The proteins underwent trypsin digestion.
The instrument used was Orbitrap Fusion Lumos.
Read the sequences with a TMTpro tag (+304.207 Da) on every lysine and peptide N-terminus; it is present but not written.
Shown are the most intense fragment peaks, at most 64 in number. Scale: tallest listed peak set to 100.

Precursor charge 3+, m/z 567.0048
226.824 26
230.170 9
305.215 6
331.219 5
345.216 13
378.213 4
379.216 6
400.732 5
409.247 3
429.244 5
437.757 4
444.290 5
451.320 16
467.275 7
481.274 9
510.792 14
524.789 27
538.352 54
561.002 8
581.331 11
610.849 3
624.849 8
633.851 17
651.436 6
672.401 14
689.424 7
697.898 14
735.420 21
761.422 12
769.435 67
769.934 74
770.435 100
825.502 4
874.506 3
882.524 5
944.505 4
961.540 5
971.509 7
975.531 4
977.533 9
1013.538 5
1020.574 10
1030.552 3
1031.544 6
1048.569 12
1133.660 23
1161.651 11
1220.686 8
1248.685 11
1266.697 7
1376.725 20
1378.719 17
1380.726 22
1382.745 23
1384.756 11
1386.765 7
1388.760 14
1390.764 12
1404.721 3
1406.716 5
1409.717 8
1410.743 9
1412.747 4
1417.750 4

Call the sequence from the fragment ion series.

The 3+ precursor at m/z 567.0048 corresponds to a neutral mass of 1697.993 Da.

We read the y series from the C-terminus, starting from water plus a proton (19.018):
y1 451.320: +432.302 = K(+304.21)
y2 538.352: +87.032 = S
y3 651.436: +113.084 = L/I
y5 825.502: +174.066 = a mass that would fit A + C, or S + S
y6 882.524: +57.022 = G
Last y -> MH+ (whole peptide): 816.48 = an unread stretch

b series, N-terminal end first, starting from the mass of a proton (1.007):
b ion 689.424: +688.417 = an unread stretch
b ion 874.506: +185.082 = a mass that would fit A + N, or G + Q
b ion 961.540: +87.034 = S
b ion 1048.569: +87.029 = S
b ion 1161.651: +113.082 = L/I
b ion 1248.685: +87.034 = S
How far from the last b ion to MH+ minus water? 432.30 = K(+304.21)

Across the two ladders, b 689.424 to the complement of y 882.524: 128.06 = Q

These steps get as far as (688.417 Da)QGSSLSK, leaving the gaps open. L is written for L/I.

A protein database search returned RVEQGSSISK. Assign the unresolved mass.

(tmtpro)-RVE weighs 688.419, for the gap of 688.417.
Calculated mass 1697.992 Da; observed 1697.993 Da.

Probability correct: 0.99
Peak labels: 538.352 y2+, 524.789 b7++, 1133.660 a8+, 451.320 y1+, 672.401 b3-NH3+, 345.216 b3++, 1048.569 b7+, 581.331 b8++, 1161.651 b8+, 1248.685 b9+, 1020.574 a7+, 481.274 b6++, 1220.686 y9-H2O+, 561.002 p-H2O+++, 624.849 b9++, 689.424 b3+, 651.436 y3+, 305.215 tag ion, 1031.544 b7-NH3+, 882.524 y6+, 961.540 b6+, 400.732 b4-NH3++, 429.244 b5-NH3++, 825.502 y5+, 437.757 b5++, 944.505 b6-NH3+, 409.247 b4++, 610.849 y9-H2O++, 1030.552 b7-H2O+, 874.506 b5+